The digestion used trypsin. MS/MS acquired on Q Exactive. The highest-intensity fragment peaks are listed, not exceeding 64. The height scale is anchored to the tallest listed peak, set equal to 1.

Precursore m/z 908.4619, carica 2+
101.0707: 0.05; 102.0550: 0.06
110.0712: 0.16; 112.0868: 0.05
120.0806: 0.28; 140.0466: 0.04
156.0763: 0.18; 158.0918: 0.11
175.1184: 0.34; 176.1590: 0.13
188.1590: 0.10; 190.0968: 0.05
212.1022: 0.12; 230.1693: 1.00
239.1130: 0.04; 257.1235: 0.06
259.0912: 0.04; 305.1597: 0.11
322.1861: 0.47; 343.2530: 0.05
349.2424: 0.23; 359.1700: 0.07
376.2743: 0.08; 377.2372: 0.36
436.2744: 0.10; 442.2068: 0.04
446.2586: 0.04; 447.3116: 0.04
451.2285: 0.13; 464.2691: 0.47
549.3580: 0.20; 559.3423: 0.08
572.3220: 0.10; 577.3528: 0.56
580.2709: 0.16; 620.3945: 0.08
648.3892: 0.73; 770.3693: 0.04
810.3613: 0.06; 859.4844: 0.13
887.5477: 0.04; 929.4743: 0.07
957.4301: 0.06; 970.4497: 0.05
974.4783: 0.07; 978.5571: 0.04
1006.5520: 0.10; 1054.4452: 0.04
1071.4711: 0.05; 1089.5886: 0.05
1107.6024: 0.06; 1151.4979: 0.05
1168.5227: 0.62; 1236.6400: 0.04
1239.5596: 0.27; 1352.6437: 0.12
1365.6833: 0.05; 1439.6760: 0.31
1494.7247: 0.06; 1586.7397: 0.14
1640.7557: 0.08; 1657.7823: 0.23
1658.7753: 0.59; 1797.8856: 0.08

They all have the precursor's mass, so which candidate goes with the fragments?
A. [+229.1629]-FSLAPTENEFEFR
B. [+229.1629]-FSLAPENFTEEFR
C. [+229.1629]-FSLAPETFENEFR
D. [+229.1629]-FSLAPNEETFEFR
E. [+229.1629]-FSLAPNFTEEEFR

[+229.1629]-FSLAPNFTEEEFR, option E. The number of matched b and y ions is 15 for A, 16 for B, 14 for C, 16 for D and 21 for E.

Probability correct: 99%
Assigned peaks:
* 230.17 = cleaved tag
* 648.39 = b4
* 1168.52 = y9
* 577.35 = b3
* 322.19 = y2
* 464.27 = b2
* 377.24 = b1
* 175.12 = y1
* 1439.68 = y12
* 120.08 = immonium F
* 1239.56 = y10
* 349.24 = a1
* 549.36 = a3
* 580.27 = y4
* 451.23 = y3
* 859.48 = b6
* 1352.64 = y11
* 212.10 = internal PN
* 158.09 = y1-NH3
* 305.16 = y2-NH3
* 436.27 = a2
* 1006.55 = b7
* 620.39 = a4
* 559.34 = b3-H2O
* 359.17 = internal PNF
* 1494.72 = b11
* 102.06 = immonium E
* 957.43 = y7
* 1107.60 = b8
* 810.36 = y6
* 1151.50 = y9-NH3
* 1365.68 = b10
* 112.09 = immonium R-NH3
* 1071.47 = y8
* 1089.59 = b8-H2O
* 446.26 = b2-H2O
* 1054.45 = y8-NH3
* 1236.64 = b9
* 259.09 = internal EE
* 978.56 = a7